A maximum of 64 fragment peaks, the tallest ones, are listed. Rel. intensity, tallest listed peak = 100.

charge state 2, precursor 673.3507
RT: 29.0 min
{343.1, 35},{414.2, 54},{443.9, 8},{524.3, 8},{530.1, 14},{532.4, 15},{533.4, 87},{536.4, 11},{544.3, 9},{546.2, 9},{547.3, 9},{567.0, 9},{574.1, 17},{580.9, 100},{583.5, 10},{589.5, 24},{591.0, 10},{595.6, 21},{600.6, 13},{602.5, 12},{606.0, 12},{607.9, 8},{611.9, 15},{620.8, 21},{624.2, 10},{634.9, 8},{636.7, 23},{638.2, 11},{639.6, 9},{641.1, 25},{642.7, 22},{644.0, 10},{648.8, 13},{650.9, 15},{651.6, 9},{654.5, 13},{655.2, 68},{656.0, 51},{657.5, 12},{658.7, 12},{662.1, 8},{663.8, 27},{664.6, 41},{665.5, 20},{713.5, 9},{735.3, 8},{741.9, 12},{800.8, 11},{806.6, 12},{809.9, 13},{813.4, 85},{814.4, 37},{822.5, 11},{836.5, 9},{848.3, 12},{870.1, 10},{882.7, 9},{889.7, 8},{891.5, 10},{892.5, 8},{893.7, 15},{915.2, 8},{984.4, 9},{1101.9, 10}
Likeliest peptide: AAPAAAAAM(ox)APPGPR(+10) (tentative, 55%)
Fragment annotation: 524.3: b7+ | 533.4: y5+ | 602.5: y13++ | 664.6: parent-H2O++ | 813.4: b10+ | 814.4: b10+ M+1 | 822.5: y8+ | 893.7: y9+

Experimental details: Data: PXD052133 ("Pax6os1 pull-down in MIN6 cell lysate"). The sample was obtained from Mus musculus. The sample: strain: MIN6; material: cell lysate; treatment: RNA pull-down; bait: Pax6os1 (heavy) mixed with Slc16a1 3' UTR control (light). The enzyme used for digestion was trypsin. MS instrument: Orbitrap Fusion | fragmentation: CID. MS2 resolution: low (0.5 m/z tolerance).